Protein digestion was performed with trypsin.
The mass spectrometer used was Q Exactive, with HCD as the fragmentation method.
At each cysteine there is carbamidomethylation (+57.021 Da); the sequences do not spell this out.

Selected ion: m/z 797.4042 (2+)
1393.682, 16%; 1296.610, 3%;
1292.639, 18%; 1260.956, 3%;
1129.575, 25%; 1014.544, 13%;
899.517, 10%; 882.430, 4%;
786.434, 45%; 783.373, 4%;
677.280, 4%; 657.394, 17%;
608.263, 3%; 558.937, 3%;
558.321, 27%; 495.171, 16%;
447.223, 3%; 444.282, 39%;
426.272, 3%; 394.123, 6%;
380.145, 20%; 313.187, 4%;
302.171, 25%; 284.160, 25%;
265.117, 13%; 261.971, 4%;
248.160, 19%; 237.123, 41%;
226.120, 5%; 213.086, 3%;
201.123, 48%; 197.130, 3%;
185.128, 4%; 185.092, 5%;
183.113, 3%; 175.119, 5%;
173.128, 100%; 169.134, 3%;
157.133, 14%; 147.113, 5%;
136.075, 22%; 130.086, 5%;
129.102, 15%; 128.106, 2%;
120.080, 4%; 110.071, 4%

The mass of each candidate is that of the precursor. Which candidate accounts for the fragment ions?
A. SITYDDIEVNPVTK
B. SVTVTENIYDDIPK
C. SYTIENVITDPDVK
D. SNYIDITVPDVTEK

A fits best. Count of matched b and y ions: 13 for A, 1 for B, 2 for C and 1 for D.

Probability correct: 99%
Annotation:
* 147.113 = y1
* 248.160 = y2
* 444.282 = y4
* 558.321 = y5
* 657.394 = y6
* 786.434 = y7
* 899.517 = y8
* 1014.544 = y9
* 1129.575 = y10
* 1292.639 = y11
* 1393.682 = y12
* 201.123 = b2
* 302.171 = b3
* 129.102 = y1-H2O
* 130.086 = y1-NH3
* 426.272 = y4-H2O
* 183.113 = b2-H2O
* 284.160 = b3-H2O
* 447.223 = b4-H2O
* 677.280 = b6-H2O
* 173.128 = a2
* 169.134 = internal-PV-CO
* 197.130 = internal-PV
* 237.123 = internal-TY-CO
* 265.117 = internal-TY
* 380.145 = internal-TYD
* 394.123 = internal-YDD
* 495.171 = internal-TYDD
* 136.075 = imm. Y